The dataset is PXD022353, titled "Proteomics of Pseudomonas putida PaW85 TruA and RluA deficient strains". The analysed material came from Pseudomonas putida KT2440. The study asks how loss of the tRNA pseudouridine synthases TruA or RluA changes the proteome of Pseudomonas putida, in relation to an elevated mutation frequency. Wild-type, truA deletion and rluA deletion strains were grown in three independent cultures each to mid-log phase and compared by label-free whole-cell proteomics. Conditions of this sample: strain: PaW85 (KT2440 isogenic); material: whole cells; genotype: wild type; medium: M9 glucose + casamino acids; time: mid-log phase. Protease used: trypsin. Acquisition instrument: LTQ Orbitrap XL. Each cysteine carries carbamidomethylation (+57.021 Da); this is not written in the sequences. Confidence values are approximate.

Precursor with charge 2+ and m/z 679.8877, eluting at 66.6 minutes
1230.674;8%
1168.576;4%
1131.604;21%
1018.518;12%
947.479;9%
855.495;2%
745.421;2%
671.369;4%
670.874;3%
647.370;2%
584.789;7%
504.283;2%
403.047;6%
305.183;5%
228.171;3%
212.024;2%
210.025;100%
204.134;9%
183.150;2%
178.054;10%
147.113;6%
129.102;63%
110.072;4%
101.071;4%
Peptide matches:
1. KVLANTLDQATGK [near certain]
PTMs: none; Molecular formula: C58H103N17O20; Calculated monoisotopic mass: 1357.7565 Da; Share of listed intensity explained: 51%; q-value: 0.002; Source protein: Isocitrate dehydrogenase [NADP] (idh, Q88FS1); Species: Pseudomonas putida; Neutral mass: 1357.761 Da; Cleavage: one end was not made by the enzyme; Residues whose order the peaks leave open: N5-D8, Q9-A10
Ions assigned: 101.071 is imm Q, 129.102 is y1-H2O, 147.113 is y1, 204.134 is y2, 228.171 is b2, 305.183 is y3, 504.283 is y5, 671.369 is precursor-NH3^2+, 855.495 is b8, 947.479 is y9, 1018.518 is y10, 1131.604 is y11, 1230.674 is y12